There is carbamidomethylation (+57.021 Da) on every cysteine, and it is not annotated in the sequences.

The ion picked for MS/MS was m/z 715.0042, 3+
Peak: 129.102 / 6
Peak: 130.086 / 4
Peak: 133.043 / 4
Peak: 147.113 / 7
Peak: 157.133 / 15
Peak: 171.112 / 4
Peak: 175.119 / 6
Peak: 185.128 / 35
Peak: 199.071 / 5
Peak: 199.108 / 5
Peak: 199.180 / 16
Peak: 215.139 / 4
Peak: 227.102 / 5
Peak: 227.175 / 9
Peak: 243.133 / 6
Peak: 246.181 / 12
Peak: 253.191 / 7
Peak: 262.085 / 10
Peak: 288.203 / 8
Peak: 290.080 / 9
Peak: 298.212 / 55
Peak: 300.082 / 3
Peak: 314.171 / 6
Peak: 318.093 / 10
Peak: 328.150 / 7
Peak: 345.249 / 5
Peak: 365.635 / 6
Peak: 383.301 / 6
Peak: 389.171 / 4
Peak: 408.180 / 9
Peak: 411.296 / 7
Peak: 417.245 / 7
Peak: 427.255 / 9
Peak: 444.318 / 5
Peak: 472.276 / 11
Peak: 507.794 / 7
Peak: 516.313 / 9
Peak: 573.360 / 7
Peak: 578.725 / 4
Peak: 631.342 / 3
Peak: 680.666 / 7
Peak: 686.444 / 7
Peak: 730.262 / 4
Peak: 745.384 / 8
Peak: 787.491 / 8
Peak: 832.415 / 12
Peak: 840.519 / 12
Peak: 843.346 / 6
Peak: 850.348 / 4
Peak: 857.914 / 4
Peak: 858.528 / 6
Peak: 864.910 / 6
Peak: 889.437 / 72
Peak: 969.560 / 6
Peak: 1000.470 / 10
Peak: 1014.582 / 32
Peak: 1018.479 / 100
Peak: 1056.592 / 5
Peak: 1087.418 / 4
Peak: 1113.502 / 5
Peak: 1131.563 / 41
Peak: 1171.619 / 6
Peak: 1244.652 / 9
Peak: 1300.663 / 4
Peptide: no confident match
Measured neutral mass: 2141.991 Da

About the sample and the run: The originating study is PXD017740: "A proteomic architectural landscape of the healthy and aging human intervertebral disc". This sample is of Homo sapiens origin. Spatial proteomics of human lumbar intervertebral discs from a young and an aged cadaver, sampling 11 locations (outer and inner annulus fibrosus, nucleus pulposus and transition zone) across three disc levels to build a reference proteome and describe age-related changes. Experimental condition: material: intervertebral disc; extract: 4M guanidine hydrochloride extract, tryptic peptides; fraction: high pH reversed-phase fraction 2. The proteins were cleaved with trypsin. Acquisition: HCD on Orbitrap Fusion Lumos.